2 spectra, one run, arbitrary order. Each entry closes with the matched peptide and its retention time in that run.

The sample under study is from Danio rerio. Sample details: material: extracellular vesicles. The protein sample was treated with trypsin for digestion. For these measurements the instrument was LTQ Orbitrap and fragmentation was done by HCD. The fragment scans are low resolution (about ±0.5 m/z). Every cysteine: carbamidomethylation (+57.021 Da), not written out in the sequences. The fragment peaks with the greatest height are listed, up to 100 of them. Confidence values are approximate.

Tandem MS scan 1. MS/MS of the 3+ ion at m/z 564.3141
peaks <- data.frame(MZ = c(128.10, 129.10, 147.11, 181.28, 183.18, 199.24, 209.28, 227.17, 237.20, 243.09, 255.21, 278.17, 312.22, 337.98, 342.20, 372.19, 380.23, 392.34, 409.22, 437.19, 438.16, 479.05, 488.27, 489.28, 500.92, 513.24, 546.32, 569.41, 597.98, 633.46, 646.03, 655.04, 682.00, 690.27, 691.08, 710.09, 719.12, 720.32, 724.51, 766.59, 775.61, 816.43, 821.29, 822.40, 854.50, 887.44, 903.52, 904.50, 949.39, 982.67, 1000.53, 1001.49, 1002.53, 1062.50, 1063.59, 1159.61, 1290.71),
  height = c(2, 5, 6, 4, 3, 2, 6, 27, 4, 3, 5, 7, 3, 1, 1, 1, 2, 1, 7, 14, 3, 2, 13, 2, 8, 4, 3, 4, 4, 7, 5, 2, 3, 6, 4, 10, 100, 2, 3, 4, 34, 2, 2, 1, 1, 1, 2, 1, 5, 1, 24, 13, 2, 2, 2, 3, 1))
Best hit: [Acetyl]-VLGNAGHPSSLKPIMK
Probability: 85%
Annotation:
- y(14)(2+), 719.12
- y(15)(2+), 775.61
- a(2), 227.17
- y(9), 1000.53
- y(9) 13C, 1001.49
- y(4), 488.27
- y(14)-H2O(2+), 710.09
- y(9)(2+), 500.92
- y(2), 278.17
- y(12)(2+), 633.46
- y(13)(2+), 690.27
- y(1), 147.11
- b(2), 255.21
- y(1)-H2O, 129.10
- y(15)-H2O(2+), 766.59
- b(2)-H2O, 237.20
- y(10)(2+), 569.41
- y(11)(2+), 597.98
- b(3), 312.22
- y(4) 13C, 489.28
- y(8), 903.52
- y(8) 13C, 904.50
Recorded at 70.0 min

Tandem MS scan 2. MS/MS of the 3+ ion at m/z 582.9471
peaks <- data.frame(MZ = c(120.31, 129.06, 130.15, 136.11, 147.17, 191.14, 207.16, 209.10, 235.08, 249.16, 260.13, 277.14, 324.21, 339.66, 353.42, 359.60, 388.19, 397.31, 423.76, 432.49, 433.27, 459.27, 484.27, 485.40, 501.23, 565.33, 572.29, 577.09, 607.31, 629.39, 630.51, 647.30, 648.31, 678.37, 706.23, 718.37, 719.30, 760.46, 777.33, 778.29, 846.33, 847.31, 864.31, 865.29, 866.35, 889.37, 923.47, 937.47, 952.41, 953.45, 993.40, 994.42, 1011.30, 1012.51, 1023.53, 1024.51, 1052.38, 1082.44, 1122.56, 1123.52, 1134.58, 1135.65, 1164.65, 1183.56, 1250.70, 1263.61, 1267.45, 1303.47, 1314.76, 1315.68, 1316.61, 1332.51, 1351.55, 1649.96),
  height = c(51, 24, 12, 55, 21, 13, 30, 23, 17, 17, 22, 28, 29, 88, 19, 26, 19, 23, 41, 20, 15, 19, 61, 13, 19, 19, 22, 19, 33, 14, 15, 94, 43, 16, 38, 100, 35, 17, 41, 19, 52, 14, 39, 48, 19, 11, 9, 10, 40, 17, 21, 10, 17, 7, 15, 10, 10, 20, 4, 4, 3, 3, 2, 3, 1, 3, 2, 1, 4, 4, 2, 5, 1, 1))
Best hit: EPNM[Oxidation]HVASFAYSHIK
Probability: 95%
Annotation:
- y(6), 718.37
- y(5), 647.30
- y(4), 484.27
- imm(Y), 136.11
- y(7), 865.29
- y(5) 13C, 648.31
- b(7)-H2O, 777.33
- y(8), 952.41
- b(8)-H2O, 864.31
- b(6)-H2O, 706.23
- y(6) 13C, 719.30
- y(6)(2+), 359.60
- y(1)-H2O, 129.06
- y(3), 397.31
- b(2)-H2O, 209.10
- y(2), 260.13
- y(1), 147.17
- b(10)-H2O, 1082.44
- precursor-H2O(3+), 577.09
- b(7)-H2O 13C, 778.29
- y(7) 13C, 866.35
- y(8) 13C, 953.45
- y(9), 1023.53
- y(11)(2+), 630.51
- y(5)-H2O, 629.39
- y(4) 13C, 485.40
- y(9) 13C, 1024.51
- b(12)-H2O, 1332.51
- y(10), 1122.56
- y(10) 13C, 1123.52
- b(11), 1263.61
Recorded at 55.6 min